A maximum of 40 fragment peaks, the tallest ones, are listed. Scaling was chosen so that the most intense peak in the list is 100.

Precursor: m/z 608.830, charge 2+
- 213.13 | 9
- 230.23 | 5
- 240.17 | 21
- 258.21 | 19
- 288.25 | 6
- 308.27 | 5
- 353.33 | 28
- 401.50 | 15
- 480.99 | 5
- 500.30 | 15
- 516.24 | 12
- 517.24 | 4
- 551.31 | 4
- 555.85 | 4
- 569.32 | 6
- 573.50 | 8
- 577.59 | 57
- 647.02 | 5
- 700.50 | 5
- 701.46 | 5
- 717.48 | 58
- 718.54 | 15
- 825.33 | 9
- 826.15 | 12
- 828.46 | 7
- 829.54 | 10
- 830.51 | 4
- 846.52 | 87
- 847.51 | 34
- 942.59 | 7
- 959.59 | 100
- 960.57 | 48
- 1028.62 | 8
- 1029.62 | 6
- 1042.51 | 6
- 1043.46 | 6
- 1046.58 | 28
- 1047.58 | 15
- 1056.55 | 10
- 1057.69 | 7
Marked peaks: 230.23 -> a2+, 240.17 -> b2-H2O+, 258.21 -> b2+, 288.25 -> y2+, 353.33 -> b3-H2O+, 401.50 -> y3+, 500.30 -> b4+, 516.24 -> y4+, 517.24 -> y4+ iso1, 700.50 -> y6-NH3+, 701.46 -> b6+, 717.48 -> y6+, 718.54 -> y6+ iso1, 828.46 -> y7-H2O+, 829.54 -> y7-NH3+, 830.51 -> y7-NH3+ iso1, 846.52 -> y7+, 847.51 -> y7+ iso1, 942.59 -> y8-NH3+, 959.59 -> y8+, 960.57 -> y8+ iso1, 1028.62 -> y9-H2O+, 1042.51 -> b9+, 1046.58 -> y9+, 1047.58 -> y9+ iso1
Top hit: [Carbamidomethyl]-LSIENSDLLR (leaning, 80%)

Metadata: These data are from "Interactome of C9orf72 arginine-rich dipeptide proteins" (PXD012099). Material from Drosophila melanogaster was analysed. Conditions of this sample: material: brain (adult neurons); genotype: elavGS-driven polyPR (90-100 repeats) with GSTAP tag; treatment: bait: polyPR; extract: tandem affinity purification (GSTAP). The sample was digested using trypsin. Fragmentation: CID; instrument: LTQ Orbitrap Velos. MS2 resolution: low (0.5 m/z tolerance).